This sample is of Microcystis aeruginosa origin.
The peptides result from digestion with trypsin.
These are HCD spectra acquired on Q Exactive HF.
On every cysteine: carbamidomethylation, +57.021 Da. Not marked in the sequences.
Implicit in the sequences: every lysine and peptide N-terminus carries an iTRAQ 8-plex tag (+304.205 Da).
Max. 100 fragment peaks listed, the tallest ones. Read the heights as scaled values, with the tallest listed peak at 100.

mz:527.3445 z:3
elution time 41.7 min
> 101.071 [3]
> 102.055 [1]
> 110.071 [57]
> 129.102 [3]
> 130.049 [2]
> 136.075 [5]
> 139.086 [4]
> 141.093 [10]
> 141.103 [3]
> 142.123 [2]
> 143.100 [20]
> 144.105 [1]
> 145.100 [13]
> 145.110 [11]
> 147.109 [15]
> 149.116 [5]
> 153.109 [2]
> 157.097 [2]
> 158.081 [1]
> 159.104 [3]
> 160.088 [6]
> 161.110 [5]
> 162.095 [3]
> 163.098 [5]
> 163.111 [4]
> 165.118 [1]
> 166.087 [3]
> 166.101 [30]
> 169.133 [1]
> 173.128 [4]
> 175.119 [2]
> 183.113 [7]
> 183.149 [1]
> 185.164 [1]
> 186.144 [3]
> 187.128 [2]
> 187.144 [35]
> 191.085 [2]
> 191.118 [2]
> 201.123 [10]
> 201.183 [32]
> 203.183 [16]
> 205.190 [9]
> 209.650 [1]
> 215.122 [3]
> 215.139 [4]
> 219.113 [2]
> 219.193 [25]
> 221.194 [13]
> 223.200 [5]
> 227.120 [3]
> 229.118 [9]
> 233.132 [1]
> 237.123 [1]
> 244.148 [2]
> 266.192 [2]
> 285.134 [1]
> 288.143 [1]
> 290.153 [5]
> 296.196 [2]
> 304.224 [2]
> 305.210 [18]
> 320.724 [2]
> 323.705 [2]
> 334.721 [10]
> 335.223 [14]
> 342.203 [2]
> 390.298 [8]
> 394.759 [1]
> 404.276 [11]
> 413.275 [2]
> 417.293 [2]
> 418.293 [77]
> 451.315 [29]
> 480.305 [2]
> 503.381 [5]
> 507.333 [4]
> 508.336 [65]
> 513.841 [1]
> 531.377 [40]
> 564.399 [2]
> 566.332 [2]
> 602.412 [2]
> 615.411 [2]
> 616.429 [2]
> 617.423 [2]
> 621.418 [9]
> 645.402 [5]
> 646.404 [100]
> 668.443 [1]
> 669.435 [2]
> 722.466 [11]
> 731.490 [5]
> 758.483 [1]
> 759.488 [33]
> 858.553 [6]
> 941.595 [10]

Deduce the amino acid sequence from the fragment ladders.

Since the precursor at m/z 527.3445 has charge 3+, its neutral mass is 1579.012 Da.

Reading from the C-terminal end, the y series starts at water plus a proton (19.018):
y1 451.315: +432.297 = K(+304.21)
y2 508.336: +57.021 = G
y3 621.418: +113.082 = L/I
y4 722.466: +101.048 = T
End of the y ladder to MH+: 857.55 = a gap that this step does not resolve

b series read N-terminus first; origin at a proton (1.007):
b1 418.293: +417.286 = L/I with the terminal +304.21
b2 531.377: +113.084 = L/I
b3 646.404: +115.027 = D
b4 759.488: +113.084 = L/I
b5 858.553: +99.065 = V

The matched sequence, LIDLVTIGK, has a theoretical mass of 1579.017 Da. The ladders do not distinguish L from I.

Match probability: 0.99
Identified fragments: 173.128 (int. VT-CO), 183.113 (int. VT-H2O), 187.144 (int. TI-CO), 201.123 (int. VT), 215.139 (int. TI), 229.118 (int. ID), 305.210 (tag ion), 390.298 (a1+), 418.293 (b1+), 451.315 (y1+), 503.381 (a2+), 508.336 (y2+), 531.377 (b2+), 621.418 (y3+), 646.404 (b3+), 722.466 (y4+), 731.490 (a4+), 759.488 (b4+), 858.553 (b5+), 941.595 (b6-H2O+)